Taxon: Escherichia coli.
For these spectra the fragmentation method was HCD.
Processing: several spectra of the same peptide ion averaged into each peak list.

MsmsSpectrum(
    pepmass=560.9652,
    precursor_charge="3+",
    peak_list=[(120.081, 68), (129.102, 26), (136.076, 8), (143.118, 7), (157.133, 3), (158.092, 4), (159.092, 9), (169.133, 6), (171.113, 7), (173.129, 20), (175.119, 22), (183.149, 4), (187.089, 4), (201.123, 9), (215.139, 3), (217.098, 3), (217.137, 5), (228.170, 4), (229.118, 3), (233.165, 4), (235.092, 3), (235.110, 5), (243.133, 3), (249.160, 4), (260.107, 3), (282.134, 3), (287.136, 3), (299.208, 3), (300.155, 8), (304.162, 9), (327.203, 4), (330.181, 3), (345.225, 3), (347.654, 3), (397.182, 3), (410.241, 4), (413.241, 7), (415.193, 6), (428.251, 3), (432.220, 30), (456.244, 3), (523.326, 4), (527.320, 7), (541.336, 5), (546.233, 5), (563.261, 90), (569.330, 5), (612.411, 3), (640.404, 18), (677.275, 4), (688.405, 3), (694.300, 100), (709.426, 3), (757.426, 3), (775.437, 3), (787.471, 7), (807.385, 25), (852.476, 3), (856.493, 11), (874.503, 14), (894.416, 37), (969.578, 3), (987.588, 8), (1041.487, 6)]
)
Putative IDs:
  VKAVELFSLMMQER (98%)
PTMs: none
Chemical formula: C74H125N19O21S2
Calculated monoisotopic mass: 1679.8739 Da
Share of listed intensity explained: 82%
From protein: Ribonucleoside-diphosphate reductase 1 subunit alpha (nrdA, P00452)
Location: 393-406
Stretches of unproven order: V1-K2, V4-E5
Annotation: 120.081 = imm. F; 143.118 = int. AV-CO; 158.092 = y1-NH3; 171.113 = int. AV; 173.129 = int. SL-CO; 175.119 = y1; 201.123 = int. SL; 215.139 = int. EL-CO; 217.098 = int. FS-H2O; 228.170 = b2; 229.118 = int. VE; 235.110 = int. FS; 243.133 = int. EL; 260.107 = int. MQ; 282.134 = y4²⁺; 287.136 = y2-NH3; 299.208 = b3; 300.155 = int. AVE; 304.162 = y2; 347.654 = y5²⁺; 413.241 = int. AVEL; 415.193 = y3-NH3; 428.251 = int. KAVE; 432.220 = y3; 527.320 = b5; 546.233 = y4-NH3; 563.261 = y4; 612.411 = a6; 640.404 = b6; 677.275 = y5-NH3; 694.300 = y5; 787.471 = b7; 807.385 = y6; 856.493 = b8-H2O; 874.503 = b8; 894.416 = y7; 969.578 = b9-H2O; 987.588 = b9; 1041.487 = y8